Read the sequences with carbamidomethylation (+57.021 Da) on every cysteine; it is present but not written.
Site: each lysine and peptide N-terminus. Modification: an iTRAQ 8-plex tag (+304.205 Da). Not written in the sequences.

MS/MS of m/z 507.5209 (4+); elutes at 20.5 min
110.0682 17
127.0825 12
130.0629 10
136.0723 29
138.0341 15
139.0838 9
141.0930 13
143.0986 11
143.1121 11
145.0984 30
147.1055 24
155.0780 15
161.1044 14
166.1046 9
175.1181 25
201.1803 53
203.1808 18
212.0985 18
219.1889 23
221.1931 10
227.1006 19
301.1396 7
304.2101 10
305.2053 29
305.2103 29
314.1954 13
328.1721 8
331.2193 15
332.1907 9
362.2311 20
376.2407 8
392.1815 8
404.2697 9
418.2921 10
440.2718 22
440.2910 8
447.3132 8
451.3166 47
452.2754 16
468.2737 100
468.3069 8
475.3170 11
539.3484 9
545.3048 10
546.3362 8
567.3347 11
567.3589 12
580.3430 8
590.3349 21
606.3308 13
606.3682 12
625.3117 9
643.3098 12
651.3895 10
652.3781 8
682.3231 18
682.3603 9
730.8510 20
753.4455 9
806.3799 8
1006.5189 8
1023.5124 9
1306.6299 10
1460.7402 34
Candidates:
1. YVPGGPESIYDVDRR (99%)
Formula: C83[13C]7H139N24[15N]O28; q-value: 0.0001; Neutral mass: 2026.054 Da
Identified fragments: 136.07 is imm(Y), 175.12 is y(1), 305.21 is whole tag, 314.20 is y(2)-NH3, 331.22 is y(2), 392.18 is internal IYD, 440.27 is a(1), 468.27 is b(1), 539.35 is a(2), 545.30 is y(4), 567.33 is b(2), 625.31 is y(10)^2, 643.31 is y(5)-NH3, 682.32 is y(12)^2, 730.85 is y(13)^2, 806.38 is y(6)-NH3, 1023.51 is y(8), 1306.63 is y(11), 1460.74 is y(13)

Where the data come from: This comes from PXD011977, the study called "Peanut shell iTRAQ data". Sample source (organism): Arachis hypogaea. Proteolytic enzyme: trypsin. For these measurements the instrument was TripleTOF 5600.